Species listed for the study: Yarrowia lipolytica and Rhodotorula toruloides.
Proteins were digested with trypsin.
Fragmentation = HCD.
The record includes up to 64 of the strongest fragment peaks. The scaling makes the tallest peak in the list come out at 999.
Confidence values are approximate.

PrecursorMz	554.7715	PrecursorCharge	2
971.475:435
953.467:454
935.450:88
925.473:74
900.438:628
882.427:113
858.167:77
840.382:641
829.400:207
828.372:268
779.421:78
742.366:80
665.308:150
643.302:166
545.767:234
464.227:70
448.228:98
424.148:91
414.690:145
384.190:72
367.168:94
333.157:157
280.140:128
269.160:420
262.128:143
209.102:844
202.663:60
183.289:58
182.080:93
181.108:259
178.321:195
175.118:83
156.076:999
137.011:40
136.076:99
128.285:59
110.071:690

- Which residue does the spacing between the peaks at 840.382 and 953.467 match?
  A gap of 113.085 fits leucine or isoleucine (L/I), residue mass 113.084.

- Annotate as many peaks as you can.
  156.076 y1 +H; 269.160 y2 +L; 384.190 y3 +D; 643.302 y6 +STA; 742.366 y7 +V; 829.400 y8 +S; 900.438 y9 +A; 971.475 y10 +A; 209.102 b2 +HA; 280.140 b3 +A; 367.168 b4 +S; 840.382 b9; 953.467 b10 +L; 882.427 y9-H2O; 262.128 b3-H2O; 448.228 b5-H2O; 935.450 b10-H2O; 181.108 a2; 925.473 a10; 545.767 p-H2O²⁺; 110.071 immonium H

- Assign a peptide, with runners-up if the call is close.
  HAASVSTADLH
Match confidence: 99%

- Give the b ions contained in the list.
  b2, b3, b4, b9 and b10.

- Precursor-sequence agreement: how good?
  The expected m/z is 554.7727, making the error -2.2 ppm.

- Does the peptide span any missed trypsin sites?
  There are none.

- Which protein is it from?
  U3 small nucleolar RNA-associated protein 10 (FGENESH: predicted gene_13.77, A0A0K3CT51, Rhodotorula toruloides), residues 38 to 48; the same sequence is also encoded elsewhere (other genes: 1).